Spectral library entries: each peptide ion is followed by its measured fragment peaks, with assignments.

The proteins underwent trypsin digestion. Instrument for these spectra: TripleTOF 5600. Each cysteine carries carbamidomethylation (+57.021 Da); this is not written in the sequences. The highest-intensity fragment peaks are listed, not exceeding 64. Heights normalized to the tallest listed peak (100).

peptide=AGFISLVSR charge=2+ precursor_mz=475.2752
120.080 64 Imm-F
130.062 2
158.090 4 y1-NH3
173.128 14 int(IS-CO)
175.120 6 y1
201.122 9 int(IS)
231.111 3
233.162 10
245.124 10 y2-NH3
262.149 7 y2
265.068 2
276.134 23 b3
296.198 7
335.177 3
341.132 2
344.192 8 y3-NH3
361.224 16 y3
402.251 2
531.350 2
543.317 4 y5-H2O
559.564 2
561.334 100 y5
656.404 2 y6-H2O
674.413 47 y6
675.408 1
821.488 3 y7
878.508 5 y8
Estimated confidence: 99%

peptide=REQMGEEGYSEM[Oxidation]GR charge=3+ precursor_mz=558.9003
102.054 17 Imm-E
104.052 13 Imm-M
136.075 74 Imm-Y
157.106 8 y1-H2O
158.092 13 y1-NH3
170.044 8
189.089 9 int(SE-CO)
193.093 12
217.082 8 int(SE)
232.139 14 y2
241.076 10
241.129 24
269.122 20 b2-NH3
286.154 22 b2
288.136 10
298.096 9
298.140 10
298.982 17
303.179 12
315.173 22
380.159 10
386.211 21 a3
397.176 10 b3-NH3
399.172 14 y7-H2O²⁺
414.210 60 b3
426.215 13
444.219 25 y4-CH4SO
508.213 24 y4
517.260 33
531.250 94 y5-CH4SO
545.250 56 b4
574.272 14 a5
585.234 9 b5-NH3
595.249 100 y5
602.269 35 b5
686.296 16
694.318 23 y6-CH4SO
703.326 52
731.318 74 b6
751.336 37 y7-CH4SO
757.330 22
758.311 17 y6
815.335 53 y7
816.353 13
832.349 8
832.401 6
833.347 10
844.346 9
850.381 6
860.361 46 b7
863.433 10
880.384 8 y8-CH4SO
889.381 15 a8
917.372 54 b8
918.440 9
934.447 4
944.413 4
973.373 4
1044.422 4
1052.460 6
1053.449 10
1080.461 11 b9
1232.510 2
1946.005 2
Estimated confidence: 99%

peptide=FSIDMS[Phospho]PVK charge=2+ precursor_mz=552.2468
120.081 100 Imm-F
129.104 8 y1-H2O
147.114 9 y1
162.091 15
167.082 8
169.136 7
173.127 10 int(SI-CO)
201.122 6 int(SI)
207.114 33 a2
235.109 26 b2
249.119 5
250.115 8
266.149 14
298.114 5
330.186 6 b3-H2O
343.238 23 y3
397.189 5
412.258 14 y4-H3PO4
441.181 5
458.207 5
463.224 5 b4
503.262 5 precursor-H3PO4²⁺
517.222 6
534.265 8
543.295 25 y5-H3PO4
576.233 4
597.325 4
625.299 3
641.273 14 y5
658.317 22 y6-H3PO4
710.383 2
756.296 32 y6
771.412 20 y7-H3PO4
789.416 3
841.435 2
858.440 11 y8-H3PO4
859.425 2
859.485 2
869.378 35 y7
939.437 2
956.335 2
956.411 14 y8
1103.489 15 precursor
Estimated confidence: 99%

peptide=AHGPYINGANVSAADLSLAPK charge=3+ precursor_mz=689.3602
110.070 8 Imm-H
129.102 8 y1-H2O
131.082 10
186.125 8
199.182 15
209.102 18 b2
214.122 8
226.155 13 y2-H2O
229.115 10
244.164 33 y2
266.128 18 b3
272.167 20
315.211 28
357.184 20
398.214 13
428.288 17 y4
498.245 15 b10²⁺
498.731 15
515.320 41 y5
516.313 15
527.247 17
539.259 15 b11-NH3²⁺
545.283 15
547.769 21 b11²⁺
548.268 36
553.289 15
569.293 13
582.785 13 b12-NH3²⁺
628.414 19 y6
639.328 20 b6
640.323 34
720.320 13
743.433 34 y7
744.398 15
810.399 18 b8
811.381 18 b17-NH3²⁺
814.475 56 y8
881.420 18 b9
882.419 24
883.492 13
885.497 66 y9
912.454 15
972.532 100 y10
995.465 59 b10
995.535 8
997.459 4
1054.563 8 y11-NH3
1094.536 13 b11
1095.523 8
1134.584 5
1137.640 5
1151.545 5
1181.537 8
1185.721 5
1186.671 13
1187.710 5
1292.690 5
1451.815 3
1559.660 3
1668.826 3
Estimated confidence: 99%

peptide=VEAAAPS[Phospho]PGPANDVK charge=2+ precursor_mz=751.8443
117.056 7
129.102 5 y1-H2O
135.064 11
143.082 6
145.049 5
147.115 4 y1
163.060 34
189.075 19
191.083 5
201.124 5 a2
217.069 7
229.121 11 b2
235.081 22
246.184 8 y2
255.135 8
277.047 8
300.154 20 b3
321.079 8
343.161 16 int(EAAA)
349.072 33
369.077 12
371.192 13 b4
374.028 10
414.235 11 a5
421.091 58
441.101 14
442.231 20 b5
493.113 74
513.118 100
517.751 9
517.923 9
518.062 6
518.108 6
518.258 18
531.741 2
586.317 4
635.307 12
643.336 9 y6
679.422 3
700.368 4 y7
703.369 2
718.324 4
734.314 2
766.441 2
777.384 3
797.420 30 y8
894.449 15
915.359 2
946.493 3
952.551 4
963.491 25 y10-H3PO4
981.478 2
1044.476 2
1050.505 3
1061.465 35 y10
1061.472 9
1063.441 2
1132.504 8 y11
1132.583 4
1170.635 11
1203.598 2
1268.610 67
1274.561 2 y13
1502.694 35 precursor
Estimated confidence: 99%